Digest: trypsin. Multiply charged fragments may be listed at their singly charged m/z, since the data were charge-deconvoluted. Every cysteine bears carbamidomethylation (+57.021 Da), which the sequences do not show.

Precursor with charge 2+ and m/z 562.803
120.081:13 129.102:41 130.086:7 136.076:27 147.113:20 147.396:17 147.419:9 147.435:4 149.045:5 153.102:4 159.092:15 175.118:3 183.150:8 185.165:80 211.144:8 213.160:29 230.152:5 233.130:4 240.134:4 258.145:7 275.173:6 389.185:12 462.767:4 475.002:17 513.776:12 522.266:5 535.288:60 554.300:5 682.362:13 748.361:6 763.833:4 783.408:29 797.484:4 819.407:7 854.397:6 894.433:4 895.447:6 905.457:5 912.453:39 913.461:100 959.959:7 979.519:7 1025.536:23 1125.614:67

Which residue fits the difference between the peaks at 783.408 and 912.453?
A gap of 129.045 fits glutamate (E), residue mass 129.043.

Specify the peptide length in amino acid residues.
9 amino acid residues.

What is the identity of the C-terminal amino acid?
That is lysine (K).

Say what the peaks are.
120.081	imm. F
129.102	y1-H2O
130.086	y1-NH3
136.076	imm. Y
147.113	y1
185.165	a2
213.160	b2
258.145	y2-NH3
275.173	y2
389.185	internal-PYQ
535.288	y4
554.300	p-NH3^2+
682.362	y5
783.408	y6
894.433	y7-H2O
912.453	y7
1025.536	y8

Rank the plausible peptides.
1. VLETFPYQK - 99%

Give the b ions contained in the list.
b2.